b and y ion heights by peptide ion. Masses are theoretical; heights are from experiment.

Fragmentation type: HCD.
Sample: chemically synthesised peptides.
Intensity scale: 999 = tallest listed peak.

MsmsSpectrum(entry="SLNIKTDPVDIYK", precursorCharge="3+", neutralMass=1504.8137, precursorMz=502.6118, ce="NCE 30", peak_list=[(147.113, 200, "y1"), (201.123, 589, "b2"), (278.676, 20, "b5 2+"), (310.176, 290, "y2"), (367.708, 599, "y6 2+"), (423.260, 160, "y3"), (538.287, 569, "y4"), (539.793, 30, "y9 2+"), (556.345, 60, "b5"), (596.335, 10, "y10 2+"), (637.356, 190, "y5"), (653.356, 440, "y11 2+"), (657.393, 30, "b6"), (734.408, 999, "y6"), (772.420, 100, "b7"), (849.435, 160, "y7"), (869.473, 30, "b8"), (950.483, 310, "y8")])

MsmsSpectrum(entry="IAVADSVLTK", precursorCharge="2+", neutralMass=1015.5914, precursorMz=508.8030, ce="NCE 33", peak_list=[(147.113, 100, "y1"), (185.128, 939, "b2"), (248.160, 180, "y2"), (284.197, 110, "b3"), (355.234, 10, "b4"), (361.245, 290, "y3"), (416.742, 30, "y8 2+"), (460.313, 70, "y4"), (547.345, 220, "y5"), (656.361, 30, "b7"), (662.372, 420, "y6"), (733.409, 999, "y7"), (832.477, 919, "y8"), (903.515, 579, "y9")])

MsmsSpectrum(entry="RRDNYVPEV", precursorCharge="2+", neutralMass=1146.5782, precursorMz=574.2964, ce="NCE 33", peak_list=[(247.129, 87, "y2"), (271.643, 87, "b4 2+"), (313.210, 43, "b2"), (344.182, 999, "y3"), (353.175, 391, "b5 2+"), (402.709, 652, "b6 2+"), (428.236, 130, "b3"), (443.250, 43, "y4"), (451.236, 130, "b7 2+"), (515.757, 521, "b8 2+"), (705.343, 87, "b5"), (804.411, 348, "b6")])

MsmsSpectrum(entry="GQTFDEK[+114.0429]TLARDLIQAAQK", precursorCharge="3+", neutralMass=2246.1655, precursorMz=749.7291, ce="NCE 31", peak_list=[(147.113, 120, "y1"), (186.087, 639, "b2"), (275.171, 110, "y2"), (287.135, 220, "b3"), (346.208, 120, "y3"), (417.246, 110, "y4"), (521.804, 50, "y9 2+"), (545.304, 100, "y5"), (549.230, 10, "b5"), (557.322, 100, "y10 2+"), (613.864, 80, "y11 2+"), (658.388, 70, "y6"), (664.388, 180, "y12 2+"), (738.857, 20, "b12 2+"), (771.472, 30, "y7"), (785.457, 230, "y13 2+"), (795.400, 30, "b13 2+"), (849.979, 330, "y14 2+"), (851.942, 20, "b14 2+"), (886.499, 30, "y8"), (907.492, 859, "y15 2+"), (915.971, 20, "b15 2+"), (981.026, 799, "y16 2+"), (1031.550, 999, "y17 2+")])

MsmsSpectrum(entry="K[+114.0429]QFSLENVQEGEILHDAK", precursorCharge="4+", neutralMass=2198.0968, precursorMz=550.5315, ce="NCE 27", peak_list=[(147.113, 140, "y1"), (186.106, 30, "b2 2+"), (218.150, 500, "y2"), (292.164, 40, "y5 2+"), (303.156, 50, "b4 2+"), (333.177, 200, "y3"), (348.706, 80, "y6 2+"), (359.698, 30, "b5 2+"), (371.204, 320, "b2"), (380.528, 60, "y10 3+"), (413.551, 50, "y11 3+"), (424.219, 90, "b6 2+"), (441.738, 350, "y8 2+"), (451.565, 50, "y12 3+"), (470.236, 410, "y4"), (481.241, 150, "b7 2+"), (494.579, 30, "y13 3+"), (506.259, 549, "y9 2+"), (518.272, 330, "b3"), (530.775, 150, "b8 2+"), (532.274, 80, "y14 3+"), (561.285, 999, "y15 3+"), (570.288, 869, "y10 2+"), (583.320, 410, "y5"), (605.304, 789, "b4"), (619.822, 430, "y11 2+"), (659.325, 90, "b10 2+"), (676.844, 839, "y12 2+"), (696.404, 270, "y6"), (718.388, 899, "b5"), (741.365, 480, "y13 2+"), (797.907, 190, "y14 2+"), (825.446, 120, "y7"), (841.423, 100, "y15 2+"), (847.431, 509, "b6"), (882.468, 470, "y8"), (914.957, 40, "y16 2+"), (961.474, 659, "b7"), (1011.511, 380, "y9"), (1060.542, 120, "b8"), (1139.569, 160, "y10")])

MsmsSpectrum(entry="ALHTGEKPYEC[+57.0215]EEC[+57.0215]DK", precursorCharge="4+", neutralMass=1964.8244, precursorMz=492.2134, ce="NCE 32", peak_list=[(147.113, 260, "y1"), (185.128, 50, "b2"), (262.140, 420, "y2"), (305.153, 10, "b6 2+"), (322.187, 430, "b3"), (369.201, 30, "b7 2+"), (376.189, 50, "b10 3+"), (417.727, 60, "b8 2+"), (420.647, 80, "y6 2+"), (422.170, 999, "y3"), (423.235, 170, "b4"), (499.259, 380, "b9 2+"), (551.213, 879, "y4"), (563.780, 569, "b10 2+"), (594.575, 60, "y14 3+"), (607.247, 40, "b15 3+"), (609.299, 320, "b6"), (632.270, 40, "y15 3+"), (643.795, 270, "b11 2+"), (679.274, 50, "y10 2+"), (680.256, 440, "y5"), (708.317, 100, "b12 2+"), (737.394, 130, "b7"), (772.838, 20, "b13 2+"), (822.829, 80, "y13 2+"), (840.286, 160, "y6"), (969.329, 20, "y7"), (997.510, 30, "b9"), (1126.553, 10, "b10"), (1132.392, 10, "y8"), (1229.445, 30, "y9")])

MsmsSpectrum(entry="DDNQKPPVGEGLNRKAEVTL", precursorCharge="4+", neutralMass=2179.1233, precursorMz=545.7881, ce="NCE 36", peak_list=[(132.102, 579, "y1"), (231.061, 549, "b2"), (233.150, 619, "y2"), (301.132, 20, "b5 2+"), (332.218, 30, "y3"), (345.104, 150, "b3"), (349.659, 160, "b6 2+"), (398.185, 190, "b7 2+"), (461.261, 30, "y4"), (473.163, 180, "b4"), (494.947, 50, "y14 3+"), (527.298, 260, "y15 3+"), (532.298, 50, "y5"), (550.825, 160, "y10 2+"), (569.997, 60, "y16 3+"), (601.258, 40, "b5"), (615.346, 100, "y11 2+"), (643.857, 959, "y12 2+"), (650.697, 60, "y18 3+"), (660.393, 120, "y6"), (693.391, 210, "y13 2+"), (741.917, 430, "y14 2+"), (790.444, 999, "y15 2+"), (854.491, 60, "y16 2+"), (930.537, 30, "y8")])

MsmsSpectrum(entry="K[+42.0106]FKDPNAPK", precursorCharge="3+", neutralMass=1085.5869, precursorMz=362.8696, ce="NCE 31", peak_list=[(147.113, 320, "y1"), (223.642, 60, "b3 2+"), (244.166, 999, "y2"), (263.653, 190, "y5 2+"), (281.155, 20, "b4 2+"), (315.203, 380, "y3"), (318.181, 110, "b2"), (429.246, 290, "y4"), (446.276, 380, "b3"), (526.298, 280, "y5"), (561.303, 799, "b4"), (641.325, 10, "y6"), (658.356, 10, "b5"), (772.399, 50, "b6")])

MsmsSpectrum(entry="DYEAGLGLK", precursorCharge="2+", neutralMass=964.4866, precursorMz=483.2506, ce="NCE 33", peak_list=[(147.113, 140, "y1"), (260.197, 90, "y2"), (279.098, 320, "b2"), (317.218, 280, "y3"), (408.140, 70, "b3"), (430.302, 70, "y4"), (487.324, 340, "y5"), (558.361, 719, "y6"), (687.404, 999, "y7"), (850.467, 10, "y8")])

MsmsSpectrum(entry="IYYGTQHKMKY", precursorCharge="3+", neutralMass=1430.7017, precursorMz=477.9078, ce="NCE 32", peak_list=[(182.081, 150, "y1"), (277.155, 170, "b2"), (310.176, 290, "y2"), (441.217, 90, "y3"), (468.242, 110, "y7 2+"), (496.753, 490, "y8 2+"), (578.284, 999, "y9 2+"), (659.816, 370, "y10 2+"), (706.370, 250, "y5"), (834.429, 50, "y6"), (935.477, 60, "y7"), (992.498, 360, "y8"), (1155.562, 70, "y9")])

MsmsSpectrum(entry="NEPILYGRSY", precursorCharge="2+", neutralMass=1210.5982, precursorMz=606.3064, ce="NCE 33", peak_list=[(182.081, 10, "y1"), (244.093, 190, "b2"), (269.113, 10, "y2"), (341.146, 100, "b3"), (425.214, 10, "y3"), (454.230, 20, "b4"), (482.236, 270, "y4"), (484.764, 270, "y8 2+"), (567.314, 10, "b5"), (645.299, 559, "y5"), (758.383, 999, "y6"), (871.467, 250, "y7"), (968.520, 919, "y8")])